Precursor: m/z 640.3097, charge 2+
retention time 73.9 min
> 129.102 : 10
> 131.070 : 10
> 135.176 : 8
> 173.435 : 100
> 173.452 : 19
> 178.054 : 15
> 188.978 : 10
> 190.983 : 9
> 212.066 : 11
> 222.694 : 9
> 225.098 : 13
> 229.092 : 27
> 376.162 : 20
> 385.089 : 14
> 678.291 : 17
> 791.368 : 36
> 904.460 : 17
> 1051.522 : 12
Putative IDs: {"NNFLLC[+57.0215]EQNK": "highly likely, 90%"}
Molecular formula: C54H86N16O18S | Bond coverage: 4 of 9 | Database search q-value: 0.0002 | From protein: Tudor domain-containing protein 1 (Tdrd1, Q99MV1) | Taxon: Mus musculus | Neutral mass: 1278.605 Da | Order taken from the database: C6-K10
Annotated peaks:
791.368,y6
229.092,b2
376.162,b3
678.291,y5
904.460,y7
1051.522,y8
212.066,b2-NH3
129.102,y1-H2O

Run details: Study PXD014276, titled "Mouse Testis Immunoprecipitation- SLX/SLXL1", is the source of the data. Sample: Mus musculus. Sample conditions: material: testis lysate; treatment: SLX/SLXL1 antibody immunoprecipitation. Digest: trypsin. Peptide fragmentation: HCD.